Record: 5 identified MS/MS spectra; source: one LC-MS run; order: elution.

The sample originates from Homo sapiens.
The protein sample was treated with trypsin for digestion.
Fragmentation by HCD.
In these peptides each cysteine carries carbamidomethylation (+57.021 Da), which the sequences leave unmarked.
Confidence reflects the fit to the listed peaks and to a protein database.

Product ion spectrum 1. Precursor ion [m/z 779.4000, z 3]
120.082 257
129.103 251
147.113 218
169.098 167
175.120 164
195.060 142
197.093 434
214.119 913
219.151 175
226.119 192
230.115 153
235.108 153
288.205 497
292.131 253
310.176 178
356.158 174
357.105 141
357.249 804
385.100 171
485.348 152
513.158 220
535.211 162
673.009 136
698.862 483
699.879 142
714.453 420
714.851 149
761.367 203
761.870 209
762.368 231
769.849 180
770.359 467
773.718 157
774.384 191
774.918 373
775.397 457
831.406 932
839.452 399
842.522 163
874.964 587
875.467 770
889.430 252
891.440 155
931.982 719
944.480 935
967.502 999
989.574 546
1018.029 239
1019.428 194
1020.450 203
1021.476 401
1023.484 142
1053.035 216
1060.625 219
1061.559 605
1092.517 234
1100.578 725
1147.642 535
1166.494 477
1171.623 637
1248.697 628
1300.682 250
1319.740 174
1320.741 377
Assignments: F immonium = 120.08; y1-H2O = 129.10; y1 = 147.11; b2-NH3 = 197.09; b2 = 214.12; TQ internal = 230.12; y3 = 357.25; y4 = 485.35; y6 = 714.45; y14²⁺ = 774.92; y15²⁺ = 839.45; y7 = 842.52; y16²⁺ = 874.96; y16²⁺+i = 875.47; y17²⁺ = 931.98; y18²⁺ = 967.50; y8 = 989.57; y19²⁺ = 1018.03; y20-NH3²⁺ = 1053.04; y9 = 1060.63; y20²⁺ = 1061.56; y10 = 1147.64; y11 = 1248.70; y12 = 1319.74; y12+i = 1320.74
Rank 1: VNSTANAETQATSAFQTQKPLK with an M+1 precursor
Match probability: 90%
Also possible: none close
Molecular formula: C99H163N29O36; Calculated mass: 2334.1816 Da; Bonds covered: 17 of 21; Organism: Homo sapiens

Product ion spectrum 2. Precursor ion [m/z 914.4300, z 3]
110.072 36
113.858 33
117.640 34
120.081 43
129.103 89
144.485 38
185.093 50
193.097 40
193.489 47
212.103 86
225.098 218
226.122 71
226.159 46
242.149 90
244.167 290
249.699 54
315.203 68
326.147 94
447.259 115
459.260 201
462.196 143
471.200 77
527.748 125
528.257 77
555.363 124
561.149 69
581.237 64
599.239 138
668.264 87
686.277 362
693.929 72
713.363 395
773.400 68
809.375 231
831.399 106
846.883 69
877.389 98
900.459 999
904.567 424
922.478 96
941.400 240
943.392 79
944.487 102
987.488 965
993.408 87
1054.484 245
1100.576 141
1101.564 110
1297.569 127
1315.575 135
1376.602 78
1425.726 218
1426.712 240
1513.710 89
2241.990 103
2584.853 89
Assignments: H immonium = 110.07; y1-H2O = 129.10; SP internal = 185.09; PN internal = 212.10; b2 = 225.10; y2 = 244.17; PNN internal = 326.15; y4 = 459.26; b10-H2O²⁺ = 462.20; b10²⁺ = 471.20; b11²⁺ = 527.75; b6-H2O = 581.24; b6 = 599.24; b7-H2O = 668.26; b7 = 686.28; y13²⁺ = 713.36; b18²⁺ = 877.39; y8 = 900.46; b10 = 941.40; y9 = 987.49; b11 = 1054.48; y10 = 1100.58; b14 = 1315.58; y13 = 1425.73
Rank 1: SHSESASPSALSSSPNNLSPTGWSQPK with an M+1 precursor
Match probability: 85%
Also possible: none close
Molecular formula: C115H178N34O44; Calculated mass: 2739.2736 Da; Bonds covered: 11 of 26; Organism: Homo sapiens

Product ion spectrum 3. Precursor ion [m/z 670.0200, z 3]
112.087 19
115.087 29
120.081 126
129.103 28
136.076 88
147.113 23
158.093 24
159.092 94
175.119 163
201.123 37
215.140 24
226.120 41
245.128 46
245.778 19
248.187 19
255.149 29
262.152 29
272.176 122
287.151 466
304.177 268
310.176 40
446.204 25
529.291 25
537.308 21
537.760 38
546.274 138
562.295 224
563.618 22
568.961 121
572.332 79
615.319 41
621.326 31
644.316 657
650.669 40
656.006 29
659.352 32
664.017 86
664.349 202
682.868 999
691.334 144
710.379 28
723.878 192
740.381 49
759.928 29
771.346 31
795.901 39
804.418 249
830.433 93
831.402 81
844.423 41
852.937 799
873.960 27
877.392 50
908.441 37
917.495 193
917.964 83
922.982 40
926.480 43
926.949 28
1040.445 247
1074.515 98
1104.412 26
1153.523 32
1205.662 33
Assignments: R-NH3 immonium = 112.09; F immonium = 120.08; Y immonium = 136.08; y1-NH3 = 158.09; y1 = 175.12; PQ internal = 226.12; y2-NH3 = 245.13; y2 = 262.15; b2-NH3 = 287.15; b2 = 304.18; y4-NH3 = 446.20; b4 = 529.29; y9²⁺ = 537.31; b8-NH3²⁺ = 537.76; b8²⁺ = 546.27; y5 = 562.30; y14³⁺ = 568.96; b5 = 644.32; b10²⁺ = 659.35; parent-H2O³⁺ = 664.02; parent-H2O³⁺+i = 664.35; y11²⁺ = 682.87; y6 = 691.33; b11²⁺ = 723.88; y12²⁺ = 740.38; y13-NH3²⁺ = 795.90; y7 = 804.42; b13²⁺ = 830.43; y14-NH3²⁺ = 844.42; y14²⁺ = 852.94; b8-NH3 = 1074.52
Rank 1: FRPQDYQRLLEVNSSR
Match probability: 99%
Also possible: none close
Molecular formula: C87H138N28O27; Calculated mass: 2007.0286 Da; Precursor error: +4.8 ppm; Bonds covered: 11 of 15; Organism: Homo sapiens

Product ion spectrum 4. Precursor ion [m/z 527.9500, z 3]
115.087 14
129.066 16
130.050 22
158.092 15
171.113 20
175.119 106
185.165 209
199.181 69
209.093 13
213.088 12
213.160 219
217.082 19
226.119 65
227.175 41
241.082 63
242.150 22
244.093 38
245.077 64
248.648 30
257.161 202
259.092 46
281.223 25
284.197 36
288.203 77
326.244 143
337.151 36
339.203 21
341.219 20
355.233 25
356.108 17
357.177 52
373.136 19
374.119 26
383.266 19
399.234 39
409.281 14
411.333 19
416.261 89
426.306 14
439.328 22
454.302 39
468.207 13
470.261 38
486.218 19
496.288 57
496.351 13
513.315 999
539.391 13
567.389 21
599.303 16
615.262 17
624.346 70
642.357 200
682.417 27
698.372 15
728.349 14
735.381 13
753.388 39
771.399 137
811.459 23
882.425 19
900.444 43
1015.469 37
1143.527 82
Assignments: GA internal = 129.07; y1-NH3 = 158.09; LG internal = 171.11; y1 = 175.12; a2 = 185.17; LL-CO internal = 199.18; b2 = 213.16; DE-CO internal = 217.08; PQ internal = 226.12; LL internal = 227.18; EE-H2O internal = 241.08; QL internal = 242.15; GAD internal = 244.09; DE internal = 245.08; y4-NH3²⁺ = 248.65; y4²⁺ = 257.16; EE internal = 259.09; LLG internal = 284.20; y2 = 288.20; b3 = 326.24; PQL internal = 339.20; LLGA internal = 355.23; DEE-H2O internal = 356.11; LGAD internal = 357.18; GADE internal = 373.14; DEE internal = 374.12; VLLG internal = 383.27; y3-NH3 = 399.23; a4 = 411.33; y3 = 416.26; b4 = 439.33; y4-NH3 = 496.29; b5 = 496.35; y4 = 513.32; a6 = 539.39; b6 = 567.39; y5-H2O = 624.35; y5 = 642.36; b7 = 682.42; y6-H2O = 753.39; y6 = 771.40; b8 = 811.46; y7-H2O = 882.43; y7 = 900.44; y8 = 1015.47; y10 = 1143.53
Rank 1: LVLLGADEEEPQLR
Match probability: 90%
Also possible: none close
Molecular formula: C69H116N18O24; Calculated mass: 1580.8410 Da; Precursor error: -8.1 ppm; Bonds covered: 12 of 13; Organism: Homo sapiens

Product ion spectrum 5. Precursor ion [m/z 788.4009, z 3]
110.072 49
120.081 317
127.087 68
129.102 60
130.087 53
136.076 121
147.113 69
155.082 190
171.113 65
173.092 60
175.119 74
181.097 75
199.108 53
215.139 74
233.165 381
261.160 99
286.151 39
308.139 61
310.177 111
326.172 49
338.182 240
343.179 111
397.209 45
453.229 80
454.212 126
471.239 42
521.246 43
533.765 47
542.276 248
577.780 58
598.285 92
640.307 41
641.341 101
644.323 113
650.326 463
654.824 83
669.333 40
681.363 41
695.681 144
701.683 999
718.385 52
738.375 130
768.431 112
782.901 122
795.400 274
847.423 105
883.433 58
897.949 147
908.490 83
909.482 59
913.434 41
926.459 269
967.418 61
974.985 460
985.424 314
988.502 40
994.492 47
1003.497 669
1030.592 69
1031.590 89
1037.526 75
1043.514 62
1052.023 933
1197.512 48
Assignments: F immonium = 120.08; PG-CO internal = 127.09; Y immonium = 136.08; PG internal = 155.08; LG internal = 171.11; y1 = 175.12; TL internal = 215.14; a2 = 233.17; b2 = 261.16; ER internal = 286.15; y2 = 338.18; b10-H2O²⁺ = 533.77; y18³⁺ = 669.33; y5 = 681.36; y19³⁺ = 701.68; y12²⁺ = 718.39; y6 = 738.38; y13²⁺ = 782.90; y7 = 795.40; y14²⁺ = 847.42; y15²⁺ = 897.95; y8 = 908.49; y16²⁺ = 926.46; y17²⁺ = 974.99; y18-H2O²⁺ = 994.49; y18²⁺ = 1003.50; y9 = 1037.53; y19-NH3²⁺ = 1043.51; y19²⁺ = 1052.02
Rank 1: FLPGPGTEERLQ[+0.9840]ELGGTLEYR
Match probability: 99%
Also possible: none close
Molecular formula: C105H163N27O35; Calculated mass: 2362.1805 Da; Precursor error: +0.2 ppm; Bonds covered: 15 of 20; Organism: Homo sapiens